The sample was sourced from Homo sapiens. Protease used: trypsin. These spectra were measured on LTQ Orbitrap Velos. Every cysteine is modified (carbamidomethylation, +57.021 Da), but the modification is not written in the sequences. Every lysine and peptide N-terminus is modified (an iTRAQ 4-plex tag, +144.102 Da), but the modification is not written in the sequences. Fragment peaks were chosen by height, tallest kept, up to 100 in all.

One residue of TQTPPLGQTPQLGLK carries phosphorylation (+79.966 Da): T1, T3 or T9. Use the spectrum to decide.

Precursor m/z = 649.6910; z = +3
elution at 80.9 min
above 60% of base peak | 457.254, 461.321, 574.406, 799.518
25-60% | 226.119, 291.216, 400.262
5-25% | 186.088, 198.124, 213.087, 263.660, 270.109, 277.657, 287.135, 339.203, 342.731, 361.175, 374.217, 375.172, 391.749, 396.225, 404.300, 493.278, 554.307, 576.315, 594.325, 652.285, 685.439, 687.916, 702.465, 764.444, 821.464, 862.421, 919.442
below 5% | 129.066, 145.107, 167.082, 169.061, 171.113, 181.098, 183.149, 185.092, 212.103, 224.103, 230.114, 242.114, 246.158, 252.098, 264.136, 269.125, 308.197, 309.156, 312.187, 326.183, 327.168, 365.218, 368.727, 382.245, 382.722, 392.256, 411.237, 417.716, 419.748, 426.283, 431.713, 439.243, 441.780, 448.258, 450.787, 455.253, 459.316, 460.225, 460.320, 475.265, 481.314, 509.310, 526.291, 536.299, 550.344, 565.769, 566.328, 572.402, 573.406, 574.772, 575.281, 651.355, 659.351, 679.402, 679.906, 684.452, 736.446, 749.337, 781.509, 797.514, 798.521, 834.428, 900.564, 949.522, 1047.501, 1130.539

The site that agrees with b1 at 246.158 and b2 at 374.217 is T3 and not T1. b4 at 652.285, b6 at 862.421 and b7 at 919.442 can be matched with the modification on T3, but not with it on T9. Site = T3; peptide = TQT(ph)PPLGQTPQLGLK.

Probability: 99%
Explained peaks:
* 291.216 = y1
* 404.300 = y2
* 461.321 = y3
* 574.406 = y4
* 702.465 = y5
* 799.518 = y6
* 400.262 = y6 2+
* 900.564 = y7
* 450.787 = y7 2+
* 246.158 = b1
* 374.217 = b2
* 652.285 = b4
* 749.337 = b5
* 862.421 = b6
* 919.442 = b7
* 1047.501 = b8
* 685.439 = y5-NH3
* 391.749 = y6-NH3 2+
* 441.780 = y7-H2O 2+
* 687.916 = y12-H2O 2+
* 457.254 = b3-H3PO4
* 554.307 = b4-H3PO4
* 651.355 = b5-H3PO4
* 764.444 = b6-H3PO4
* 821.464 = b7-H3PO4
* 949.522 = b8-H3PO4
* 1130.539 = b9-H2O
* 834.428 = a6
* 171.113 = internal-LG
* 186.088 = internal-GQ
* 198.124 = internal-PQ-CO
* 212.103 = internal-QT-H2O
* 226.119 = internal-PQ
* 230.114 = internal-QT
* 269.125 = internal-GQT-H2O
* 287.135 = internal-GQT
* 308.197 = internal-PPL
* 309.156 = internal-QTP-H2O
* 327.168 = internal-QTP
* 339.203 = internal-PQL
* 365.218 = internal-PPLG
* 396.225 = internal-PLGQ
* 493.278 = internal-PPLGQ
* 509.310 = internal-PQLGL
* 594.325 = internal-PPLGQT